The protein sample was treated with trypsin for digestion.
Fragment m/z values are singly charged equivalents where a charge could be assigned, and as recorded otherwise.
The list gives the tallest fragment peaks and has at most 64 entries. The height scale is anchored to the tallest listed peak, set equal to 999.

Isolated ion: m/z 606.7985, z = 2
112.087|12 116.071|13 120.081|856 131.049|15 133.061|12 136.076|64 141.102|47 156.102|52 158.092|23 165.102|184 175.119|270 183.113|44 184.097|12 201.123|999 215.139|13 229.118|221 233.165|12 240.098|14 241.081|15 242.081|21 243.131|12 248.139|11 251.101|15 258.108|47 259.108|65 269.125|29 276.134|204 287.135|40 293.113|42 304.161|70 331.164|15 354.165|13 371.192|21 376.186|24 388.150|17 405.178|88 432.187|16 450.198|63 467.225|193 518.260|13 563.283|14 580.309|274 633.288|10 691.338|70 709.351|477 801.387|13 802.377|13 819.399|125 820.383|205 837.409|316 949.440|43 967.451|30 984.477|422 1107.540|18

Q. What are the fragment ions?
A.
ion	m/z
y1	175.119
y2	304.161
y3	467.225
y4	580.309
y5	709.351
y6	837.409
y7	984.477
b2	229.118
b3	376.186
b5	633.288
y1-17	158.092
y2-17	287.135
y3-17	450.198
y4-17	563.283
y5-18	691.338
y6-18	819.399
y6-17	820.383
y7-17	967.451
a2	201.123
int QE-18	240.098
int FQ-28	248.139
int QE	258.108
int FQ	276.134
int YE	293.113
int QEI	371.192
int FQE	405.178
int IFQE	518.260
Imm-R-17	112.087
Imm-F	120.081
Imm-Y	136.076

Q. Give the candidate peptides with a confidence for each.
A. DIFQEIYER [confident, 99%]

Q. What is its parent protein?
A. Isocitrate dehydrogenase [NADP] (LOC118267252, A0A9R0D1Q7, Spodoptera frugiperda), residues 248 to 256 (other genes whose proteins hold it: 2).